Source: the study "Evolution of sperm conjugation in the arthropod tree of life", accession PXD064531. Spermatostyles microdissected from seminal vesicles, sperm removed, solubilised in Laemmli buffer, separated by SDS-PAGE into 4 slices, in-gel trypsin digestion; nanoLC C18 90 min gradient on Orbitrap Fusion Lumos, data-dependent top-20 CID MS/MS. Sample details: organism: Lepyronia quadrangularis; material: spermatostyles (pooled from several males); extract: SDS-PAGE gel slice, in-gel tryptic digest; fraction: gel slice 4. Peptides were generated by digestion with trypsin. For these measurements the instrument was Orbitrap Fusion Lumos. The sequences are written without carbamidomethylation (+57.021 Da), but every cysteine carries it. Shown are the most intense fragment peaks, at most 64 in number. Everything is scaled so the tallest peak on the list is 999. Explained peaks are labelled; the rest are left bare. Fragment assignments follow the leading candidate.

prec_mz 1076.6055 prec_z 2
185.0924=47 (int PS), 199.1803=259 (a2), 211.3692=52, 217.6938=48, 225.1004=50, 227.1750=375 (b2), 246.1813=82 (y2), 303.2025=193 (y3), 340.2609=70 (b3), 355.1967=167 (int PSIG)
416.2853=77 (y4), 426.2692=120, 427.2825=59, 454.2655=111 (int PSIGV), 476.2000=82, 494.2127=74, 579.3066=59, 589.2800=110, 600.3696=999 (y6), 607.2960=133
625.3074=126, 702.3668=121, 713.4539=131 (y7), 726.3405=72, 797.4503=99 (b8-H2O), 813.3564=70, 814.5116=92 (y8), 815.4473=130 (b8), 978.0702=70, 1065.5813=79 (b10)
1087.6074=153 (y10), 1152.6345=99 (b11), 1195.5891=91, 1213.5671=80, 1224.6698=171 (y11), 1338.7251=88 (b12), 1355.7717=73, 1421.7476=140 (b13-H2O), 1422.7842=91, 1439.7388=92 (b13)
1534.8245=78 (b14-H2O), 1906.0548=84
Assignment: LLISSSDVIHSWTIPSIGVK
Estimated confidence: confident
Mods: none | Formula: C99H162N24O29 | Error: +1.2 ppm | Share of listed intensity explained: 69% | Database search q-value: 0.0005 | From protein: Cytochrome c oxidase subunit 2 (COII, D8WYI2) | Location: 149-168 | Measured neutral mass: 2151.196 Da | Order taken from the database: S4-V8, P15-S16, V19-K20